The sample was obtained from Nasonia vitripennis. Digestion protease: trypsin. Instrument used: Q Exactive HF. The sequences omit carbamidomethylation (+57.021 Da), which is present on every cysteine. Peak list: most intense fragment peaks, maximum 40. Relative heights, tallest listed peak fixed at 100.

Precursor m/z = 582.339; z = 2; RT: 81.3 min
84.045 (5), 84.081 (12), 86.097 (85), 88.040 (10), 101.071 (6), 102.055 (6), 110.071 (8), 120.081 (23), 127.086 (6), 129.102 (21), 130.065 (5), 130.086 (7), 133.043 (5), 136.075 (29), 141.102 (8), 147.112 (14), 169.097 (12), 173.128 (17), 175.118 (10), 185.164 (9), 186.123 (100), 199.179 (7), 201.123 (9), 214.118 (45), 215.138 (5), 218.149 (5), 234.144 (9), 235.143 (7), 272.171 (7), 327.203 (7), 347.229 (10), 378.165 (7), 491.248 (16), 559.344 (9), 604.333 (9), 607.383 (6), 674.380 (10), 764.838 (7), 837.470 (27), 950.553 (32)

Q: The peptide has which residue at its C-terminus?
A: K, that is, lysine.

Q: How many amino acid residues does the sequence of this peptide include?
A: Peptide length = 10 residues.

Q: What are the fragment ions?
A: 147.112 (y(1) +K) | 234.144 (y(2) +S) | 347.229 (y(3) +I) | 607.383 (y(5) +FL) | 837.470 (y(7) +TE) | 950.553 (y(8) +I) | 214.118 (b(2) +NV) | 327.203 (b(3) +I) | 129.102 (y(1)-H2O) | 130.086 (y(1)-NH3) | 186.123 (a(2)) | 173.128 (IS-CO internal) | 201.123 (IS internal) | 215.138 (IT internal) | 378.165 (TEF internal) | 491.248 (ITEF internal) | 84.045 (E-H2O immonium) | 84.081 (K-NH3 immonium) | 86.097 (L/I immonium) | 102.055 (E immonium) | 120.081 (F immonium)

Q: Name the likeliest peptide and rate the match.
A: NVITEFLISK - 99%